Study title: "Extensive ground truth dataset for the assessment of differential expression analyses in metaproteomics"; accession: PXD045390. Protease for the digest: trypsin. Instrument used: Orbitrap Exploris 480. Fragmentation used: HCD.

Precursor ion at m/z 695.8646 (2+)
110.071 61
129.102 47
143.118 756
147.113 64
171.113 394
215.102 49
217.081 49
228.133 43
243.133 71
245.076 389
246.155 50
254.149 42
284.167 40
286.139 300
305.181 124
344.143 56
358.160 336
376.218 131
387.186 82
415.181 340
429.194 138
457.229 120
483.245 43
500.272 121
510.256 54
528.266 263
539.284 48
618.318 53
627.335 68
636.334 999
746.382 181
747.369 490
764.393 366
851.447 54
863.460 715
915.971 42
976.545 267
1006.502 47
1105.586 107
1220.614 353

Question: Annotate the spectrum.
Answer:
129.10: y1-H2O
143.12: a2
147.11: y1
171.11: b2
215.10: internal VD
217.08: internal DE-CO
228.13: internal VQ
243.13: internal EL
245.08: internal DE
286.14: b3
305.18: y3
344.14: internal VDE
358.16: internal DEL
376.22: y4
387.19: a4
415.18: b4
457.23: internal VDEL
500.27: a5
510.26: b5-H2O
528.27: b5
539.28: y5
618.32: y6-H2O
627.34: b6
636.33: y6
746.38: y7-H2O
747.37: y7-NH3
764.39: y7
863.46: y8
976.55: y9
1105.59: y10
1220.61: y11

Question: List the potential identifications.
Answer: AVDELVQPYAGTK
Estimated probability: 99%

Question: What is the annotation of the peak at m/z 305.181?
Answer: The annotation at m/z 305.181 is y3, which stands for the last 3 residues (GTK), charge 1+.

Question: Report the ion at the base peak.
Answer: m/z 636.334 is due to y6, that is, the last 6 residues (PYAGTK), charge 1+.